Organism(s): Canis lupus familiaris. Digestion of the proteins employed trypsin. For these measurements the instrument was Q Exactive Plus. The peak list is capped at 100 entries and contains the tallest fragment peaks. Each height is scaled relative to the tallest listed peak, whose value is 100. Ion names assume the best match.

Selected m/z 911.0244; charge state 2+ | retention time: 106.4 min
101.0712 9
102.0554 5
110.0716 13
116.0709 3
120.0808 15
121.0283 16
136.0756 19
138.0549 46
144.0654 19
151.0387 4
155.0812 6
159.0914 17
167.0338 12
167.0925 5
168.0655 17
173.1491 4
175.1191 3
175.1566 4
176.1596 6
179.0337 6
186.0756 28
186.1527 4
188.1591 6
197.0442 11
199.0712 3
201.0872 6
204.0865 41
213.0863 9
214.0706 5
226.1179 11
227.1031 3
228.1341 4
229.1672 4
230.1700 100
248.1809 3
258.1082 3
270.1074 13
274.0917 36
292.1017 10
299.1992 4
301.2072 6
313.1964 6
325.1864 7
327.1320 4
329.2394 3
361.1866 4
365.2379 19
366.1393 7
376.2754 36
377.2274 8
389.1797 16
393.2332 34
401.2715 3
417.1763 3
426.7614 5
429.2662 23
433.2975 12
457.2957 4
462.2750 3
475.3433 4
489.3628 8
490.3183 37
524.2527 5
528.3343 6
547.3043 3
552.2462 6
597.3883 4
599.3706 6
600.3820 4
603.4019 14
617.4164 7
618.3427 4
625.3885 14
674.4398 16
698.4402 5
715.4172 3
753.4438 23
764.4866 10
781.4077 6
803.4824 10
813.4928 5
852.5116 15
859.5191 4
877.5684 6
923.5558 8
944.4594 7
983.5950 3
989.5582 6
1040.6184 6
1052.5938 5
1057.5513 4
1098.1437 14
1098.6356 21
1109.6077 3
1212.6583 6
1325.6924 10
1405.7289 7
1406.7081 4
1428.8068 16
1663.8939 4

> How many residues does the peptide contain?
It has 11 residues.

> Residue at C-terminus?
It is lysine (K).

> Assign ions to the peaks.
376.28,y1 +K(tmt)
489.36,y2 +I
617.42,y3 +Q
764.49,y4 +F
877.57,y5 +I
1040.62,y6 +Y
1428.81,y10
393.23,b1 +(tmt)-Y
547.30,b3 +PG
618.34,b4 +A
781.41,b5 +Y
944.46,b6 +Y
1057.55,b7 +I
600.38,y3-17
365.24,a1
101.07,Q immonium
120.08,F immonium
136.08,Y immonium
230.17,intact tag

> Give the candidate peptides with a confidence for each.
(tmt)-YPGAYYIFQIK(tmt)
Reliability: firm
Likely also present: (tmt)-AQPVQVAEGSEPDGFWEALGGK(tmt)/3 at m/z 910.81, with b2 429.27, y2 433.30, y3 490.32, y4 603.40, b4 625.39, y5 674.44, b5 753.44, y6 803.48, b6 852.51, y7 989.56, b8 1052.59, b9 1109.61, b11 1325.69, y11 1405.73